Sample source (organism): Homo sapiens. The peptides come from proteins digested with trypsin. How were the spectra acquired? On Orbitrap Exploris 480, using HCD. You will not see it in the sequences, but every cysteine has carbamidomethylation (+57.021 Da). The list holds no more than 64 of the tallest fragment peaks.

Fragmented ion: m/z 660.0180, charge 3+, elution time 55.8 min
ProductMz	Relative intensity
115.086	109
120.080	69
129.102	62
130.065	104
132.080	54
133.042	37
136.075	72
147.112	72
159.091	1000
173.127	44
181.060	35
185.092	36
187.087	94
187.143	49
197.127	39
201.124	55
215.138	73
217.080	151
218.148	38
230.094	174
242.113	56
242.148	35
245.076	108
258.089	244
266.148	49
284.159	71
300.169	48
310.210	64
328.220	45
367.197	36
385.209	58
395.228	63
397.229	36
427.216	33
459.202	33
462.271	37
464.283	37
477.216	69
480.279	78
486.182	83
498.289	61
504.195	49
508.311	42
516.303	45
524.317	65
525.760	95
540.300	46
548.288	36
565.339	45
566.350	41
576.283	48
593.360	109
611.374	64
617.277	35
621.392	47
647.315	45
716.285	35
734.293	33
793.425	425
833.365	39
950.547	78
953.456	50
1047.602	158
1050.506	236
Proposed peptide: LSTLTLLWPCPMTFVAK, 99%
Modifications: only the fixed ones; Molecular formula: C93H148N20O23S2; Error: -7.4 ppm; Share of listed intensity explained: 62%; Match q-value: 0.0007; Protein's organism: Homo sapiens; Precursor neutral mass: 1977.032 Da
Explained peaks:
120.080 imm(F)
129.102 y1-H2O
133.042 imm(C(cam))
147.112 y1
159.091 imm(W)
173.127 a2
187.143 internal TL-CO
197.127 internal TL-H2O
201.124 b2
215.138 internal TL
218.148 y2
230.094 internal PC-CO
258.089 internal PC
284.159 b3-H2O
300.169 internal LW
310.210 internal LTL-H2O
328.220 internal LTL
464.283 y4
477.216 internal PMTF
486.182 internal PCPM
498.289 b5-H2O
516.303 b5
525.760 y9^2
565.339 y5
576.283 internal PMTFV
611.374 b6-H2O
734.293 internal PCPMTF
793.425 y7
953.456 y8
1050.506 y9